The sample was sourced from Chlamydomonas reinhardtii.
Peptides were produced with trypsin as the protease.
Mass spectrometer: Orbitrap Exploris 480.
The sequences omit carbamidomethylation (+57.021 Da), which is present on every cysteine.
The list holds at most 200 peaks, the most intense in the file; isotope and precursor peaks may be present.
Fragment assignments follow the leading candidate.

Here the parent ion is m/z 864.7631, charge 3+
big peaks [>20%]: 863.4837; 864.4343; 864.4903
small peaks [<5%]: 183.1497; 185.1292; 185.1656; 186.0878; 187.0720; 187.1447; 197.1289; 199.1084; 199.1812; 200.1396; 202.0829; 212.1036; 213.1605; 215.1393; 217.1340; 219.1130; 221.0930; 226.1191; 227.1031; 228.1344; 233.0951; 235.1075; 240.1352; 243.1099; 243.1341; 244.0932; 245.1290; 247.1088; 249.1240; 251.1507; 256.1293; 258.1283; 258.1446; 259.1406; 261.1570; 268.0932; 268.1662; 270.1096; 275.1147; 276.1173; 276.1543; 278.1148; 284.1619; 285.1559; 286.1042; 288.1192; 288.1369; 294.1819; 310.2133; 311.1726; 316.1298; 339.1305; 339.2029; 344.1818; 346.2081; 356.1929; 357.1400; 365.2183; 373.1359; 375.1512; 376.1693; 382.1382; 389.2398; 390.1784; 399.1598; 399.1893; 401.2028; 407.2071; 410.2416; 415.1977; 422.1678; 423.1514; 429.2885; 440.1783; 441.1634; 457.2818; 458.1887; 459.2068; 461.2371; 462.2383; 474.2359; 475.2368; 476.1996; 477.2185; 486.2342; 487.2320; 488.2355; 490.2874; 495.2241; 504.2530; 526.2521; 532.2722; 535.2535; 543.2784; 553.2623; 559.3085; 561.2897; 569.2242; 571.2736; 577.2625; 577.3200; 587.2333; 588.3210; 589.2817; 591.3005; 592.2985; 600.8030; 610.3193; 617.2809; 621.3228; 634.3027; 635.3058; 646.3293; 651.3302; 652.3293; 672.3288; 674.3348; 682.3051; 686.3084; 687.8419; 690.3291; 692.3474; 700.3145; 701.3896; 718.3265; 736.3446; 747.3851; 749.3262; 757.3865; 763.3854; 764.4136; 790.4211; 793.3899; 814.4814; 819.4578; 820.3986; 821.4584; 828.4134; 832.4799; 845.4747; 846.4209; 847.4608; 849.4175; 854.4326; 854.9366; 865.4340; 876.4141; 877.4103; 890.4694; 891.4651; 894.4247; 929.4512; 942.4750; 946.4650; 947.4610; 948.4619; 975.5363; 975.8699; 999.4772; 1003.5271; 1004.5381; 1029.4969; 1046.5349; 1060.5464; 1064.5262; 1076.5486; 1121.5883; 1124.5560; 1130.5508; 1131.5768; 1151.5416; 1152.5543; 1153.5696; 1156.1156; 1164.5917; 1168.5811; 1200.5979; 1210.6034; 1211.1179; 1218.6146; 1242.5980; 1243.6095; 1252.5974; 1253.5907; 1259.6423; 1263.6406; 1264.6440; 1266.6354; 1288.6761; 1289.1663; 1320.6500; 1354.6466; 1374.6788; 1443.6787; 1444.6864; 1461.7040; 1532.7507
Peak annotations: 258.1446: y2-NH3; 268.1662: b3; 339.2029: b4; 346.2081: y3; 474.2359: b9++; 600.8030: b12-H2O++; 610.3193: y5; 687.8419: y12++; 757.3865: y6; 793.3899: b8-NH3; 828.4134: y7; 929.4512: b9-H2O; 942.4750: y8; 1029.4969: y9; 1060.5464: b10; 1130.5508: y10; 1131.5768: b11; 1200.5979: b12-H2O; 1210.6034: y22-H2O++; 1218.6146: b12; 1259.6423: y23-NH3++; 1374.6788: y12; 1443.6787: y13-H2O; 1444.6864: y13-NH3; 1461.7040: y13; 1532.7507: y14
Top hit: GPLANLDEHLASPFTSNAFTYAQK
Confidence: 90%
Mods: none
Formula: C117H174N30O37
Theoretical neutral mass: 2591.2656 Da
Bond coverage: 13 of 23
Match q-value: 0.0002
Protein match: Chlorophyll a-b binding protein, chloroplastic (Lhcb3, Q9ZSJ4)
Position in protein: 241-264
Precursor neutral mass: 2591.267 Da